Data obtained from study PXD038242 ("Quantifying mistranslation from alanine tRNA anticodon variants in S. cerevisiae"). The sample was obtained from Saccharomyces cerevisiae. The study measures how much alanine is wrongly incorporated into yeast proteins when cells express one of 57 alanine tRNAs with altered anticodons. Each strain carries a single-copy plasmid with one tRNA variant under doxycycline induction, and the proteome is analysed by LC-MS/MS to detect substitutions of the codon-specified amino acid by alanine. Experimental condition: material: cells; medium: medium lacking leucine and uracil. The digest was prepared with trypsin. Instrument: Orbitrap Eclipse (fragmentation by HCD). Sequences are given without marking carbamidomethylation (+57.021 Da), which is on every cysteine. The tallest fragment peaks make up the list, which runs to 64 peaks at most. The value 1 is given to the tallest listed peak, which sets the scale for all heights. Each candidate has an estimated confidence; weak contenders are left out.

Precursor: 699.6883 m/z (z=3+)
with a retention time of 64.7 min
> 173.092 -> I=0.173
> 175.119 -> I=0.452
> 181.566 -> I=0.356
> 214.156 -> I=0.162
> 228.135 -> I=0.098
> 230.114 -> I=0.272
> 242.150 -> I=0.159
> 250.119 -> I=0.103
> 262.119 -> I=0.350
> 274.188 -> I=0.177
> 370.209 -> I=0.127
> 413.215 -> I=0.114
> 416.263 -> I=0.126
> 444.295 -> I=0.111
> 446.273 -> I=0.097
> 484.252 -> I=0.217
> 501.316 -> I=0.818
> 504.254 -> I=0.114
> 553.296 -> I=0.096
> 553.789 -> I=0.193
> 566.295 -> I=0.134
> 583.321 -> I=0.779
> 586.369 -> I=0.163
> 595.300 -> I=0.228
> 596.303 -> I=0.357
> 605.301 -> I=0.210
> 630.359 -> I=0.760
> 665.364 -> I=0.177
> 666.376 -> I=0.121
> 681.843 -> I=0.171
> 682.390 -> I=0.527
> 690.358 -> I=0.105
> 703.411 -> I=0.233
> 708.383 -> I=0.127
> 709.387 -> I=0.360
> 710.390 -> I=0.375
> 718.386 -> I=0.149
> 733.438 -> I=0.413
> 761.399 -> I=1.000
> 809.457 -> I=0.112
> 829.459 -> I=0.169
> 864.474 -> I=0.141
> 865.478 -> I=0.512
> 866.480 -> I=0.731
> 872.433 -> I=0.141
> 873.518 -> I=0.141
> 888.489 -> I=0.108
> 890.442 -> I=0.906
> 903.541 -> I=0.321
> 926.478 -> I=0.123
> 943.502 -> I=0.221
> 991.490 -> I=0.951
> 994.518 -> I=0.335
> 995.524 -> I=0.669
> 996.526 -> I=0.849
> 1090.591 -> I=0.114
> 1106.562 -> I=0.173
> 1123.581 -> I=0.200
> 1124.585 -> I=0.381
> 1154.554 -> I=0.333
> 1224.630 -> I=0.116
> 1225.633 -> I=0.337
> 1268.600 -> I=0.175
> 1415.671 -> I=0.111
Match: K[Acetyl]AQNVVFNYTEMEGK[Acetyl]VR 65%; or [Acetyl]-KAQNVVFNYTEMEGK[Acetyl]VR 15%; or something unlisted 20%
The fragments leave the site open.
Protein: Epsin-3 (ENT3, P47160)
Protein positions: 21-37
Annotated peaks for the leading candidate: 175.119 [y1], 274.188 [y2], 444.295 [y3], 501.316 [y4], 630.359 [y5], 761.399 [y6], 890.442 [y7], 991.490 [y8], 1154.554 [y9], 1268.600 [y10], 1415.671 [y11], 242.150 [b2], 370.209 [b3], 484.252 [b4], 583.321 [b5], 682.390 [b6], 829.459 [b7], 943.502 [b8], 1106.562 [b9], 553.789 [b9^2+], 872.433 [y7-H2O], 566.295 [b5-NH3], 665.364 [b6-NH3], 926.478 [b8-NH3], 595.300 [b10-H2O^2+], 214.156 [a2], 228.135 [int(GK[Acetyl])], 262.119 [int(FN)], 413.215 [int(AQNV)]